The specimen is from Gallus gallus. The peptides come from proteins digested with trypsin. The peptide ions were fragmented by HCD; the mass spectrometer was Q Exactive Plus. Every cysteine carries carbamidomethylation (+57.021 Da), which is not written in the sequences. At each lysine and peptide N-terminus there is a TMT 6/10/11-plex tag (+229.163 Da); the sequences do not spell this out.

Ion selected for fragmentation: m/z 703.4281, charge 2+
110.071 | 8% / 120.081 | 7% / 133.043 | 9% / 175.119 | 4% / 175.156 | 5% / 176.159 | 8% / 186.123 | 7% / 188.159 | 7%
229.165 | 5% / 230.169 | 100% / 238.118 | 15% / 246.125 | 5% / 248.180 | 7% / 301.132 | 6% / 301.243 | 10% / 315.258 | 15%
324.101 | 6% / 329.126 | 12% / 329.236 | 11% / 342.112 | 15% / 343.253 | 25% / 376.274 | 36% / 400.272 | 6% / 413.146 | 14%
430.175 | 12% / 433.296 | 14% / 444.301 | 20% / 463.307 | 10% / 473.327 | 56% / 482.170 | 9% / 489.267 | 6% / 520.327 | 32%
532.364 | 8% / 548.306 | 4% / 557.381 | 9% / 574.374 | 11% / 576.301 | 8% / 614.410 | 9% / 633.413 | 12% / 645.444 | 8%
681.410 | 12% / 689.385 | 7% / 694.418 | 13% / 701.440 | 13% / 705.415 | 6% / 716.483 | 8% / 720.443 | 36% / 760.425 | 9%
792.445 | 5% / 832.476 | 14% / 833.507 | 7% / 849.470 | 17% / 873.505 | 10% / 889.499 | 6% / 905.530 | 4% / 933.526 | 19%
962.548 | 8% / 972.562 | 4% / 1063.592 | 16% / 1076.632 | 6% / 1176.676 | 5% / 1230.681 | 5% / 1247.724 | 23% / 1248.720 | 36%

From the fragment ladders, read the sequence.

Given a precursor m/z of 703.4281 and a charge of 2+, the neutral mass equals 1404.842 Da.

Series: y; read from: C-terminus; start: water plus a proton (19.018):
y1 376.274: +357.256 = K(+229.16)
y2 473.327: +97.053 = P
y3 574.374: +101.047 = T
y4 705.415: +131.041 = M
y5 792.445: +87.030 = S
y6 849.470: +57.025 = G
y7 962.548: +113.078 = L/I
y8 1063.592: +101.044 = T
The last y ion falls 342.26 short of MH+, which corresponds to L/I with the terminal +229.16

b ladder, read from the N-terminal end, beginning with a proton (1.007):
b1 343.253: +342.246 = L/I with the terminal +229.16
b2 444.301: +101.048 = T
b3 557.381: +113.080 = L/I
b4 614.410: +57.029 = G
b5 701.440: +87.030 = S
b6 832.476: +131.036 = M
b7 933.526: +101.050 = T
MH+ - H2O - last b ion: 454.31 = a gap (could be K(+229.16) + P, in either order)

This spectrum was matched to LTLGSMTPK, which has a computed mass of 1404.842 Da. The mass differences alone cannot distinguish L from I.

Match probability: 0.99
Identified fragments: {"376.274": "y1", "473.327": "y2", "574.374": "y3", "705.415": "y4", "792.445": "y5", "849.470": "y6", "962.548": "y7", "1063.592": "y8", "343.253": "b1", "444.301": "b2", "557.381": "b3", "614.410": "b4", "701.440": "b5", "832.476": "b6", "933.526": "b7", "315.258": "a1", "905.530": "a7", "694.418": "p-18^2+", "230.169": "intact tag"}